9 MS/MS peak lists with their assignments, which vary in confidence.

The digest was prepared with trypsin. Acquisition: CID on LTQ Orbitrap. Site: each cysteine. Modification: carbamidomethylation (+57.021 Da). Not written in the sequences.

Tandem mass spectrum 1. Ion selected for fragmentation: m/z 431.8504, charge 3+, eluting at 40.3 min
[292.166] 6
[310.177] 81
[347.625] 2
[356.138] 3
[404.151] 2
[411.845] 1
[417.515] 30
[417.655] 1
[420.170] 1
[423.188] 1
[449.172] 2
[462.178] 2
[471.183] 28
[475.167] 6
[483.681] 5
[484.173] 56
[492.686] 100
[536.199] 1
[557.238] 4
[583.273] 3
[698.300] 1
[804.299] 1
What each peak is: 292.17 -> y2-H2O; 310.18 -> y2; 356.14 -> b5++; 423.19 -> y7++; 449.17 -> b3; 483.68 -> b8-H2O++; 492.69 -> b8++; 557.24 -> y9++; 583.27 -> y5; 698.30 -> y6
What it could be: {"[Carbamyl]-HMHFDGTDYK": "probable, 85%"}
Molecular formula: C56H76N16O18S
Intensity explained: 61%
Cleavages seen: 5 of 9
Neutral mass: 1292.529 Da

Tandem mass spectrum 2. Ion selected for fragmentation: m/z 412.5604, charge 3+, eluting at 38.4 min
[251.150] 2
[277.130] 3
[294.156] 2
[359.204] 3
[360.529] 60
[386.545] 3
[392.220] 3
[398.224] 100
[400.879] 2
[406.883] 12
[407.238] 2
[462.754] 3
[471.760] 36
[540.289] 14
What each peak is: 294.16 -> b2; 359.20 -> y3; 360.53 -> y9+++; 406.88 -> precursor-NH3+++; 407.24 -> y7++; 462.75 -> y8-H2O++; 471.76 -> y8++; 540.29 -> y9++
What it could be: {"[Carbamyl]-LHENIARPSR": "uncertain, 40%"}
Neutral mass: 1234.659 Da

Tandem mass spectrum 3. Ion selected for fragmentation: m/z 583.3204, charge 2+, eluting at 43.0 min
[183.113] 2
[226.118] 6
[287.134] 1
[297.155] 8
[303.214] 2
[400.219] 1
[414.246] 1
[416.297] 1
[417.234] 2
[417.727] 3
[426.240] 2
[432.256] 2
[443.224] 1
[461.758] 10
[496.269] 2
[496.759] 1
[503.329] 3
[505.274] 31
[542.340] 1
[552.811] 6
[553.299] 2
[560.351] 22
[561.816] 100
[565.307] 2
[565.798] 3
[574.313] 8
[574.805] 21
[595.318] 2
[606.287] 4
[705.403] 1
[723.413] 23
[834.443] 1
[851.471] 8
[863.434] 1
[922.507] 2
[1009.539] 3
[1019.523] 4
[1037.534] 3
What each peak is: 226.12 -> b2-H2O; 287.13 -> internal SAQ; 297.16 -> b3-H2O; 303.21 -> y2; 414.25 -> internal GSLR; 416.30 -> y3; 417.23 -> y7-H2O++; 417.73 -> y7-NH3++; 426.24 -> y7++; 443.22 -> b4; 461.76 -> y8++; 496.27 -> y9-H2O++; 496.76 -> y9-NH3++; 503.33 -> y4; 505.27 -> y9++; 542.34 -> y5-H2O; 560.35 -> y5; 574.31 -> precursor-H2O++; 574.81 -> precursor-NH3++; 606.29 -> b5; 705.40 -> y6-H2O; 723.41 -> y6; 834.44 -> y7-NH3; 851.47 -> y7; 922.51 -> y8; 1009.54 -> y9; 1019.52 -> b9
What it could be: {"[Carbamyl]-LSAQYGSLRK": "probable, 90%"}
Molecular formula: C50H84N16O16
Intensity explained: 58%
Cleavages seen: 9 of 9
Neutral mass: 1164.626 Da

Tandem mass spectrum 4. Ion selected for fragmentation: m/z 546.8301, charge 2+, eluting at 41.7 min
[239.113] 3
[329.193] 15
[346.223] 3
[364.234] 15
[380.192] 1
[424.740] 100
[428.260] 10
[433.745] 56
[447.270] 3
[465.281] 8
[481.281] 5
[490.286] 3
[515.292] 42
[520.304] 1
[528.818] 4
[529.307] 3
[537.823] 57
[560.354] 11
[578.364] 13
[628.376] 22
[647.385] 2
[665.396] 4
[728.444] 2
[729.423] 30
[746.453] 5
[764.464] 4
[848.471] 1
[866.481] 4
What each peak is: nothing assigned
What it could be: not identified
Neutral mass: 1091.646 Da

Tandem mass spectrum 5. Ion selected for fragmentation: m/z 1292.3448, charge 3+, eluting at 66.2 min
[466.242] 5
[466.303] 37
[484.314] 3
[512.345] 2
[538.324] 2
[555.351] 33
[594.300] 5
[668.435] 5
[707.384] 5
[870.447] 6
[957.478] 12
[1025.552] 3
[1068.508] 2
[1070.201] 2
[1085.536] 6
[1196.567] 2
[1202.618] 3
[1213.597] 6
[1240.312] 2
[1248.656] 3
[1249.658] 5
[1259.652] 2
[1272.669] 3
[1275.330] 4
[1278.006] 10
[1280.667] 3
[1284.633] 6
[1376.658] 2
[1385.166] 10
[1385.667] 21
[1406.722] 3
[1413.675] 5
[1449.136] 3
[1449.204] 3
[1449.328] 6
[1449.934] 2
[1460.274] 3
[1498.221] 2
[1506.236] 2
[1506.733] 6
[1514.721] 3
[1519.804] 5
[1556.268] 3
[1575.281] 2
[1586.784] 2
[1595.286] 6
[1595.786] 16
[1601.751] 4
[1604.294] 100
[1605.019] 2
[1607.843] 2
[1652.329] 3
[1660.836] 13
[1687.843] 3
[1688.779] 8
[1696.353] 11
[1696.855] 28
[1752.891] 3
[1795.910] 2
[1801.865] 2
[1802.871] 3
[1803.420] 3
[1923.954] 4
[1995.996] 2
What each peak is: 466.24 -> y4; 466.30 -> b4-H2O; 484.31 -> b4; 555.35 -> b5; 594.30 -> y5; 668.44 -> b6; 707.38 -> y6; 870.45 -> y7; 957.48 -> y8; 1068.51 -> y9-NH3; 1085.54 -> y9; 1196.57 -> y10-NH3; 1202.62 -> y32+++; 1213.60 -> y10; 1240.31 -> y33+++; 1284.63 -> y11; 1376.66 -> y24-NH3++; 1385.17 -> y24++; 1385.67 -> y24++ isotope; 1413.68 -> y12; 1449.20 -> y25++; 1506.24 -> y26++; 1506.73 -> y26++ isotope; 1514.72 -> y13; 1595.29 -> y28-H2O++; 1595.79 -> y28-NH3++; 1601.75 -> y14; 1604.29 -> y28++; 1652.33 -> y29-NH3++; 1660.84 -> y29++; 1687.84 -> y30-NH3++; 1688.78 -> y15; 1696.35 -> y30++; 1696.86 -> y30++ isotope; 1752.89 -> y31++; 1801.87 -> y16; 1802.87 -> y16 isotope; 1803.42 -> y32++
What it could be: {"[Carbamyl]-LITLAIPVNKPGRFESFFLSSTEAQQSYLQGFSR": "probable, 85%"}
Molecular formula: C177H272N46O52
Intensity explained: 83%
Cleavages seen: 22 of 33
Neutral mass: 3874.013 Da

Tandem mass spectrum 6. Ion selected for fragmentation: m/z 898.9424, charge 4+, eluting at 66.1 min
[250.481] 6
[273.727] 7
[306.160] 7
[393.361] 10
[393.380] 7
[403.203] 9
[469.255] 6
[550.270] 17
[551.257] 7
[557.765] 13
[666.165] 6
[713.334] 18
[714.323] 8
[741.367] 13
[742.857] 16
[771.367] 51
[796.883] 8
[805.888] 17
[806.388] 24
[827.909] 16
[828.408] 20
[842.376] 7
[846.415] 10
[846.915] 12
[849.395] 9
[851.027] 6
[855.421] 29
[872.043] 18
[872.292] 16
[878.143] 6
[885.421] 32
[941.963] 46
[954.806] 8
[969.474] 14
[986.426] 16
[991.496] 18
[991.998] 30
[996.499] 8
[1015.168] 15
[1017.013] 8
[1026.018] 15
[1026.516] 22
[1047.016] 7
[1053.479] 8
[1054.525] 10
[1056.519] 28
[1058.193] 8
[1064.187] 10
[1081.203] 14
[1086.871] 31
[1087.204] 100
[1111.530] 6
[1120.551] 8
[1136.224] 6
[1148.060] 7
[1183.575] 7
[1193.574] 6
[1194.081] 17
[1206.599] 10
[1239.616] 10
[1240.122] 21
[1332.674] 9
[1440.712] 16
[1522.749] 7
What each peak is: 306.16 -> a2; 403.20 -> y4; 550.27 -> y5; 557.77 -> y10++; 713.33 -> y6; 742.86 -> y14++; 771.37 -> y15++; 806.39 -> b13++; 827.91 -> y16++; 828.41 -> y16++ isotope; 842.38 -> y7; 846.92 -> b14-H2O++; 849.40 -> b7; 885.42 -> y17++; 941.96 -> y18++; 986.43 -> y9; 991.50 -> y19++; 992.00 -> y19++ isotope; 996.50 -> y27+++; 1015.17 -> b27+++; 1026.52 -> b17++; 1047.02 -> y20-H2O++; 1058.19 -> y29+++; 1064.19 -> b28+++; 1087.20 -> y30+++; 1111.53 -> y21-H2O++; 1120.55 -> y21++; 1136.22 -> y31+++; 1148.06 -> b20++; 1183.58 -> b21++; 1194.08 -> y22++; 1206.60 -> b10; 1240.12 -> b22++; 1332.67 -> b24++; 1440.71 -> b26++; 1522.75 -> y28++
What it could be: {"WFSQGSRPFIFQ[Deamidated]EVIDLGGEAIKGSEYFGNGR": "outside chance, 25%", "WFSQGSRPFIFQEVIDLGGEAIKGSEYFGNGR at M+1": "outside chance, 25%"}
Deamidation and a 13C precursor both add about 1 Da.
Neutral mass: 3591.740 Da

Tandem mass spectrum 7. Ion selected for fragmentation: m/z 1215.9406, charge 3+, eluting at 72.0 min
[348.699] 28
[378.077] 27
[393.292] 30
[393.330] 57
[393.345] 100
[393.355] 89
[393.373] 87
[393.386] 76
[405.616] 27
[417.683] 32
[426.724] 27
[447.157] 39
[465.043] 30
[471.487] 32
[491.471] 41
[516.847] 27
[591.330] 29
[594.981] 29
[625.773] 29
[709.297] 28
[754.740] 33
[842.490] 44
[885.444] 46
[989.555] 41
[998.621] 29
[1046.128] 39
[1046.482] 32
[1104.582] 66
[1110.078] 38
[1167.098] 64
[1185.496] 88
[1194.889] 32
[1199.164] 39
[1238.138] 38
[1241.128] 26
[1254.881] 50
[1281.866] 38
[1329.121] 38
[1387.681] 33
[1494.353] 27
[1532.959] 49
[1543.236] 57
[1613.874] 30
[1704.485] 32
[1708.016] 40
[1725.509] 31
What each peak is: 842.49 -> y7; 989.56 -> y8; 1104.58 -> y9
What it could be: {"HNIGQTSSPDIYNPQAGSVTTATSLDFPALSWLR at M+1": "outside chance, 35%", "HNIGQTSSPDIYNPQ[Deamidated]AGSVTTATSLDFPALSWLR": "outside chance, 15%"}
Deamidation and a 13C precursor both add about 1 Da.
Neutral mass: 3644.800 Da (M+1 peak)

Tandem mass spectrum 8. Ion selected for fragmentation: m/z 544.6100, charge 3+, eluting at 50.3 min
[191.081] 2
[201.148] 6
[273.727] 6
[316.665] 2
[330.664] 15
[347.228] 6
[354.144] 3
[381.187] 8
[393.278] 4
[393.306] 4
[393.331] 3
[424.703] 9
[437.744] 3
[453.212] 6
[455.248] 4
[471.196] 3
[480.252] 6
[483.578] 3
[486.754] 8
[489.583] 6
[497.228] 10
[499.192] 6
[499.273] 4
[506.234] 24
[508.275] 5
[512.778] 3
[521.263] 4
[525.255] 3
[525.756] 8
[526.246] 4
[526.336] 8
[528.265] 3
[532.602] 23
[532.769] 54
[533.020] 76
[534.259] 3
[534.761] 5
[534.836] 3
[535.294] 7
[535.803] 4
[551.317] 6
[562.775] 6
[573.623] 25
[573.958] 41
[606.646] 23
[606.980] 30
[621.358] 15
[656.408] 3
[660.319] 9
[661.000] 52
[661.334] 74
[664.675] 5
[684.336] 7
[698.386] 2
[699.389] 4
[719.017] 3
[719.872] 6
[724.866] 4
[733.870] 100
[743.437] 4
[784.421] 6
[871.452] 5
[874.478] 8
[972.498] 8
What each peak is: 330.66 -> b6++; 381.19 -> b7++; 424.70 -> b8++; 486.75 -> y8++; 497.23 -> b9-H2O++; 506.23 -> b9++; 508.28 -> y4; 562.78 -> b10++; 621.36 -> y5; 660.32 -> b6; 684.34 -> b12++; 724.87 -> b13-H2O++; 733.87 -> b13++; 784.42 -> y6; 871.45 -> y7; 972.50 -> y8
What it could be: {"THHNAVTSYLKDVF": "secure, 99%"}
Molecular formula: C74H110N20O22
Intensity explained: 29%
Cleavages seen: 7 of 13
Neutral mass: 1630.808 Da

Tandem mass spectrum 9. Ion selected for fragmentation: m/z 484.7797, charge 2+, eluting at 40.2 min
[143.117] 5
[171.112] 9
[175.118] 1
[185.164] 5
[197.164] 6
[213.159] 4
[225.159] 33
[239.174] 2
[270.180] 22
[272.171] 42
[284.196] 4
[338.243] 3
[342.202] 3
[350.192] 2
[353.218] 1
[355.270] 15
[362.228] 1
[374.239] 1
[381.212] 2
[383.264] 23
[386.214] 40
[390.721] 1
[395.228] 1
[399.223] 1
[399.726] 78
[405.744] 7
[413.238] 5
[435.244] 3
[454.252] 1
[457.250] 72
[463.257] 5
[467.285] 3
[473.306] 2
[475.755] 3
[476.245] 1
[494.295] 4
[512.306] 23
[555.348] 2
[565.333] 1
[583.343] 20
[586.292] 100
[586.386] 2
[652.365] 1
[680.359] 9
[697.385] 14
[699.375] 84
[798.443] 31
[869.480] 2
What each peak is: nothing assigned
What it could be: no reliable match
Neutral mass: 967.545 Da